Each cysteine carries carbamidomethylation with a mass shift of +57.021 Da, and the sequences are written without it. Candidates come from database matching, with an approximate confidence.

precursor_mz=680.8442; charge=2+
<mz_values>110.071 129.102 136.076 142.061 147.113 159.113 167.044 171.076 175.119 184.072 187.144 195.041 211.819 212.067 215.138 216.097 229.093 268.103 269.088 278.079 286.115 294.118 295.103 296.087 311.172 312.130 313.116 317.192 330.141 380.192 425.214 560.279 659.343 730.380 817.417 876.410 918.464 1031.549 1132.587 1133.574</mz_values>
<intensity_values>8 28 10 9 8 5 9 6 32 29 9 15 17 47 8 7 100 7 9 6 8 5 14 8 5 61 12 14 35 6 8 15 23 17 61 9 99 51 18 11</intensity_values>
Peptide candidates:
1. NNTLTSAVNEAAR [high]
PTMs: none | Monoisotopic mass: 1359.6743 Da | Error: -0.3 ppm | Explained intensity: 73% | Bonds covered: 9 of 12 | Residues the ladder does not order: N9-E10
Fragment ions: 229.093: b2+ | 918.464: y9+ | 312.130: b3-H2O+ | 817.417: y8+ | 1031.549: y10+ | 212.067: b2-NH3+ | 330.141: b3+ | 175.119: y1+ | 659.343: y6+ | 1132.587: y11+ | 730.380: y7+ | 560.279: y5+ | 317.192: y3+ | 313.116: b3-NH3+ | 187.144: internal TL-CO | 425.214: b4-H2O+ | 215.138: internal TL | 216.097: internal NT

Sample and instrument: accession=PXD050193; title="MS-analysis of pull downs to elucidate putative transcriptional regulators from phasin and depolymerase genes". The origin of the sample is Cupriavidus necator H16. Recorded for this sample: strain: Re2058/pCB113 (derived from H16); material: promoter pull-down eluate from crude protein extract; medium: mineral salts medium with canola oil and urea; treatment: promoter DNA pull-down. Enzyme used for proteolysis: trypsin. The mass spectrometer used for acquisition was Q Exactive HF. Fragments with a clear isotope pattern were recalculated as singly charged ions.